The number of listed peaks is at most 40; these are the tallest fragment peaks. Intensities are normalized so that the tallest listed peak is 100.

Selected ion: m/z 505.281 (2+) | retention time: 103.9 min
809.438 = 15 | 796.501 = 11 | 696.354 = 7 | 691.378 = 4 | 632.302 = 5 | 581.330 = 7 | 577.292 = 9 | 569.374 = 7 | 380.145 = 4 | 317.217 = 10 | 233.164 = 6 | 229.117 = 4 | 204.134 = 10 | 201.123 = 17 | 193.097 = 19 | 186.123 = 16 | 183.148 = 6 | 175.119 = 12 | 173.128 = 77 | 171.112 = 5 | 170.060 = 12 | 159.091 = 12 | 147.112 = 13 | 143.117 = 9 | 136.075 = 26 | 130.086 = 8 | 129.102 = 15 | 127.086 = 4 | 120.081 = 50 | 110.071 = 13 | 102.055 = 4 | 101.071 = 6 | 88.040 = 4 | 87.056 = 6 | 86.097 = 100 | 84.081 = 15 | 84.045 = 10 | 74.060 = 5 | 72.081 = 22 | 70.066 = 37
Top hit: SILDTYLGK (0.99)
PTMs: none; Elemental formula: C46H76N10O15; Calculated monoisotopic mass: 1008.5492 Da; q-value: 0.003; Peptide ends: one end was not made by the enzyme; Stretches of unproven order: S1-I2, T5-Y6
Fragment ions: 147.112 (y(1)) | 204.134 (y(2)) | 317.217 (y(3)) | 581.330 (y(5)) | 696.354 (y(6)) | 809.438 (y(7)) | 201.123 (b(2)) | 129.102 (y(1)-H2O) | 130.086 (y(1)-NH3) | 186.123 (y(2)-H2O) | 173.128 (a(2)) | 143.117 (LG-CO internal) | 171.112 (LG internal) | 229.117 (LD internal) | 380.145 (DTY internal) | 74.060 (immonium T) | 84.081 (immonium K-NH3) | 86.097 (immonium L/I) | 88.040 (immonium D) | 136.075 (immonium Y)

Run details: This sample is of Mus musculus origin. Recorded for this sample: genotype: wild type. Enzyme used for proteolysis: trypsin. Spectra were recorded on Q Exactive Plus using HCD fragmentation.